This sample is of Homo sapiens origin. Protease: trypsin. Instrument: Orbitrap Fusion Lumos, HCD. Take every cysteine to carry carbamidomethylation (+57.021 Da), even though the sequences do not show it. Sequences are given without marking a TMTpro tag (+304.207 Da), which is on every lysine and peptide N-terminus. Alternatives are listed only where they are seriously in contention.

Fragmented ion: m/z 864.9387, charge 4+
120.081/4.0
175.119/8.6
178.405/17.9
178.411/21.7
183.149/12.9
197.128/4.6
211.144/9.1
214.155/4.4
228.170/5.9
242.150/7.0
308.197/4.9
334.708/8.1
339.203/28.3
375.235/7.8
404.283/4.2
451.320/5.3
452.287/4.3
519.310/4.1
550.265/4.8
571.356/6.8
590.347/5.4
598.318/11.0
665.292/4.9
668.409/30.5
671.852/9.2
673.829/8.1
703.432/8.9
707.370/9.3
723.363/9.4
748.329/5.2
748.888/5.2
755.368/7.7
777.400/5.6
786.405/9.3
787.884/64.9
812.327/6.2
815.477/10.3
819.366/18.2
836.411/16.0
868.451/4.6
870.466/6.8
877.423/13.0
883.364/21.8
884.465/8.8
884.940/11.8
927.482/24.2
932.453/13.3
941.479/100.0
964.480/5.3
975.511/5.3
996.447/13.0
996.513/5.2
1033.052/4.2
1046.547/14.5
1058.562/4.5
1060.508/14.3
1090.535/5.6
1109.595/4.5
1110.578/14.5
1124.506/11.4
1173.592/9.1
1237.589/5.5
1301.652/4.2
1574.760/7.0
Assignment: VDENDTRPDVEPPLPLQIQIAM[+15.9949]DVM[+15.9949]ER - very high
PTMs: oxidation on M22 and oxidation on M25
Precursor mass error: +0.6 ppm
Matched intensity: 65%
Bonds covered: 18 of 26
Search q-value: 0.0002
Protein: TELO2-interacting protein 1 homolog (TTI1, O43156)
Organism: Homo sapiens
Fragment assignments: {"175.119": "y1", "550.265": "y4", "665.292": "y5", "812.327": "y6", "883.364": "y7", "996.447": "y8", "1124.506": "y9", "1237.589": "y10", "404.283": "b1", "519.310": "b2", "877.423": "b5", "673.829": "b9++", "723.363": "b10++", "1574.760": "b11", "787.884": "b11++", "836.411": "b12++", "884.940": "b13++", "941.479": "b14++", "1046.547": "b16++", "1110.578": "b17++", "748.329": "y6-CH4SO", "819.366": "y7-CH4SO", "932.453": "y8-CH4SO", "1060.508": "y9-CH4SO", "1173.592": "y10-CH4SO", "1301.652": "y11-CH4SO", "884.465": "y15-H2O++", "183.149": "internal-PL-CO", "211.144": "internal-PL", "214.155": "internal-LQ-CO", "242.150": "internal-LQ", "308.197": "internal-PPL", "339.203": "internal-PLQ", "452.287": "internal-LPLQ"}